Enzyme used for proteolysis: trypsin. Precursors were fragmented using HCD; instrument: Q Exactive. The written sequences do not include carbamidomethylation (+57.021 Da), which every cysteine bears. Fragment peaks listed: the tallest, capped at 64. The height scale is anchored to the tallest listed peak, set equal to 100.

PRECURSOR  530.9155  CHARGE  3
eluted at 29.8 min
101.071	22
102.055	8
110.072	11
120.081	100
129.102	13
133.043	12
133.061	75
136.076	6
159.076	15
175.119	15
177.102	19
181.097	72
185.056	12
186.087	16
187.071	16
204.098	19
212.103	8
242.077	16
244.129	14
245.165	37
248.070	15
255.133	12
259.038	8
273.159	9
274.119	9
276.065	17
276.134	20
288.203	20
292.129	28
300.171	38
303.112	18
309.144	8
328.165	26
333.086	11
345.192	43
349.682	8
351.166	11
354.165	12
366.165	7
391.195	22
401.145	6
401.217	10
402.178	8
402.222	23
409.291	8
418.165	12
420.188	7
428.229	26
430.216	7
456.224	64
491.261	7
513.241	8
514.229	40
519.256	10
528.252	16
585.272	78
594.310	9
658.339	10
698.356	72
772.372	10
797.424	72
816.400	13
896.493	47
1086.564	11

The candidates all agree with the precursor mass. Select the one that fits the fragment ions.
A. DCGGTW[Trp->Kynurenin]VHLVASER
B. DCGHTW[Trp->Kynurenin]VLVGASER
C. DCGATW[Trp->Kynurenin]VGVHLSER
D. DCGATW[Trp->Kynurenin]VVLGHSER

Candidate D: DCGATW[Trp->Kynurenin]VVLGHSER. Matches among the b and y ions: 5 for A, 6 for B, 9 for C and 13 for D.

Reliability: 90%
Ion assignments:
102.055	imm(E)
110.072	imm(H)
133.043	imm(C(cam))
175.119	y1
248.070	a2
276.065	b2
333.086	b3
349.682	y6^2
391.195	y3
420.188	internal GATW[Trp->Kynurenin]
528.252	y4
585.272	y5
594.310	y10^2
658.339	y12^2
698.356	y6
797.424	y7
896.493	y8
1086.564	y9